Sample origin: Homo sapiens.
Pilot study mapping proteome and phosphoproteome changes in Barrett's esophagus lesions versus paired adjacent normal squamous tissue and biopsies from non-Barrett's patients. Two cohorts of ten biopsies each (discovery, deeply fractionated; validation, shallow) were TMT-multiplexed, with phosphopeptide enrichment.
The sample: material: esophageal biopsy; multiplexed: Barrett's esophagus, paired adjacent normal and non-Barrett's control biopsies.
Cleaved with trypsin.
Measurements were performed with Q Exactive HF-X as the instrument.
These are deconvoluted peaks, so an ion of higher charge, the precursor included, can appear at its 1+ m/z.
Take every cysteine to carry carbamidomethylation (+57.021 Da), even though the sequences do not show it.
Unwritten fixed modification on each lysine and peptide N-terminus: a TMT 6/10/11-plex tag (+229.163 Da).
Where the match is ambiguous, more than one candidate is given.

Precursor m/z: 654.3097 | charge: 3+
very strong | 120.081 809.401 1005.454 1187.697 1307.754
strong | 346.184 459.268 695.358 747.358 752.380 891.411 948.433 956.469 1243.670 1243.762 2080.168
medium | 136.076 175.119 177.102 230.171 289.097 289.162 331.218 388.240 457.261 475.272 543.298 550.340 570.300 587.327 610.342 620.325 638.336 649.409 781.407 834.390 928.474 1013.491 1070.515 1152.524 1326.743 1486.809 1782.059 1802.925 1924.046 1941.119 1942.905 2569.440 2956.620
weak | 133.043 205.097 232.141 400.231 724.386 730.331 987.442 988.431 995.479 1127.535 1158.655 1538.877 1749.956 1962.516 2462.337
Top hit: SASYGGGFGGGSCQLGGGR (99%)
Chemical formula: C78[13C]4H126N25[15N]O28S
Monoisotopic mass: 1959.9060 Da
Precursor error: +0.6 ppm
Cleavages seen: 17 of 18
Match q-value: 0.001
Organism: Homo sapiens
Neutral mass: 1959.907 Da
Cleavage: one end was not made by the enzyme
Residues whose order the peaks leave open: S1-A2
Ions assigned: 120.081 [imm F], 133.043 [imm C(cam)], 136.076 [imm Y], 175.119 [y1], 177.102 [internal GF-CO], 205.097 [internal GF], 230.171 [whole tag], 232.141 [y2], 289.097 [internal CQ], 289.162 [y3], 346.184 [y4], 388.240 [b2], 457.261 [b3-H2O], 459.268 [y5], 475.272 [b3], 570.300 [y6-NH3], 587.327 [y6], 610.342 [a4], 620.325 [b4-H2O], 638.336 [b4], 695.358 [b5], 724.386 [a6], 730.331 [y7-NH3], 747.358 [y7], 752.380 [b6], 781.407 [a7], 809.401 [b7], 834.390 [y8], 891.411 [y9], 928.474 [a8], 948.433 [y10], 956.469 [b8], 987.442 [y11-H2O], 988.431 [y11-NH3], 995.479 [b9-H2O], 1005.454 [y11], 1013.491 [b9], 1070.515 [b10], 1127.535 [b11], 1152.524 [y12]